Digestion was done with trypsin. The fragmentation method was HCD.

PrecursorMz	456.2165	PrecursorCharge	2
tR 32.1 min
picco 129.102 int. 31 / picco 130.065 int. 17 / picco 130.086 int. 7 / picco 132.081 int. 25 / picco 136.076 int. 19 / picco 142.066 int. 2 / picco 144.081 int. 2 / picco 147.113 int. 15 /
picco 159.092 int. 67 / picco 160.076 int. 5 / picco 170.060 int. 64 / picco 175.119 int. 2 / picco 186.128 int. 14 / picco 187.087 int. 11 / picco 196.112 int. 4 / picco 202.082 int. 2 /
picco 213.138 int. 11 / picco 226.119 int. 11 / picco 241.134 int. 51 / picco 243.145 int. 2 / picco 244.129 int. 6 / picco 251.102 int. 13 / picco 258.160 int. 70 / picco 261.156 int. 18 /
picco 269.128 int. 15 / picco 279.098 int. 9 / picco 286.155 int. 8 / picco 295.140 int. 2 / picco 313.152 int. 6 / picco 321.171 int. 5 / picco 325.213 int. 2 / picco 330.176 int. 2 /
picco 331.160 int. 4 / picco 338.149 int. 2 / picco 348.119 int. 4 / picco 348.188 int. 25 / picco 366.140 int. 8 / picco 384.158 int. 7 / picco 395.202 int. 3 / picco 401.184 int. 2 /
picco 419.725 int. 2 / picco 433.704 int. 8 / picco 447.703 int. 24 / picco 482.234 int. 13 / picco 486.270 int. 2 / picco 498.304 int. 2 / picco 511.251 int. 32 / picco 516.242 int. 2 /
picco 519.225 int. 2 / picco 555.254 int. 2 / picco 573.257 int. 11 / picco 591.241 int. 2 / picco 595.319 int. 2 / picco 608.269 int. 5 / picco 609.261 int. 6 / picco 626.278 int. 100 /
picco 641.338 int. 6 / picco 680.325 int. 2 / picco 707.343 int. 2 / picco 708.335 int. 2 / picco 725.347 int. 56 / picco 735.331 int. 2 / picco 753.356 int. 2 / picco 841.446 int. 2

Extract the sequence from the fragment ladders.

The precursor at m/z 456.2165 with charge 2+ has a neutral mass of 910.418 Da.

For the y series, read from the C-terminus and start from water plus a proton (19.018):
y1 147.113: +128.095 = K
y2 261.156: +114.043 = N
y3 348.188: +87.032 = S
y4 511.251: +163.063 = Y
y5 626.278: +115.027 = D
y6 725.347: +99.069 = V
How far from the last y ion to MH+? 186.08 = W

The b series goes from the N-terminus, and its starting value is a proton (1.007):
b2 286.155: +285.148 = a gap, perhaps E + R, or V + W
b3 401.184: +115.029 = D

Match: WVDYSNK, calculated mass 910.418 Da.

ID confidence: almost certain, 99%
Ion assignments:
147.11: y1
261.16: y2
348.19: y3
511.25: y4
626.28: y5
725.35: y6
286.16: b2
401.18: b3
129.10: y1-H2O
130.09: y1-NH3
243.15: y2-H2O
244.13: y2-NH3
330.18: y3-H2O
331.16: y3-NH3
608.27: y5-H2O
707.34: y6-H2O
258.16: a2
447.70: precursor-NH3++
202.08: SN internal
251.10: YS internal
279.10: DY internal
136.08: Y immonium
159.09: W immonium